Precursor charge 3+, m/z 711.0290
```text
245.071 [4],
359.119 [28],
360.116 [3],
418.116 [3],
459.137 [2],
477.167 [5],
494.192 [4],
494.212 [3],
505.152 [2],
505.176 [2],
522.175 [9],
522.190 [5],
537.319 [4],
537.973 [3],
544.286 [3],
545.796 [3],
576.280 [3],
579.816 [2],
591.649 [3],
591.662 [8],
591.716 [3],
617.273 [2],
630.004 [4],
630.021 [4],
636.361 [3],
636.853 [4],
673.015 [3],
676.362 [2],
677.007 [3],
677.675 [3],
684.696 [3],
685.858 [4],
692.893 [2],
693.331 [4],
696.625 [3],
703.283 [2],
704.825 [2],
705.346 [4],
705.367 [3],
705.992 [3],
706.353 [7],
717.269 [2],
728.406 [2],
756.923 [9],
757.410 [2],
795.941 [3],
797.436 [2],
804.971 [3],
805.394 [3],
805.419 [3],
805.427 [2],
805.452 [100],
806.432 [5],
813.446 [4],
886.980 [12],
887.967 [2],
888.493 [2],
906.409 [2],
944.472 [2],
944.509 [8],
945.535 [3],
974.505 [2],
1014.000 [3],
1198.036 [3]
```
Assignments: 813.45 y7, 544.29 y9(2+) +HH, 636.36 y11(2+) +AI, 692.89 y12(2+) +I, 728.41 y13(2+) +A, 756.92 y14(2+) +G, 805.45 y15(2+) +P, 886.98 y16(2+) +Y, 944.51 y17(2+) +N(deam), 359.12 b3 +DQN(deam), 522.19 b4 +Y, 505.15 b4-NH3, 906.41 b17-NH3(2+), 705.35 precursor-NH3(3+)
Candidate peptides:
1. DQN(deam)YPGAIAIHHPNVAEKR: 0.55
2. DQ(deam)NYPGAIAIHHPNVAEKR: 0.45
Source protein: Protease 1 (P15636)
Position in protein: 343-361
Species: Achromobacter lyticus
Observed mass: 2130.065 Da

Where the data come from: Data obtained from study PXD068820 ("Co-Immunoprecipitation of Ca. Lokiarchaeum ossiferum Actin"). Origin (species): Candidatus Lokiarchaeum ossiferum. Conditions of this sample: material: formaldehyde-crosslinked cell lysate; treatment: anti-Lokiactin antibody pull-down; extract: immunoprecipitation, on-bead digest. The digestion used trypsin. Tandem mass spectra were obtained on timsTOF HT.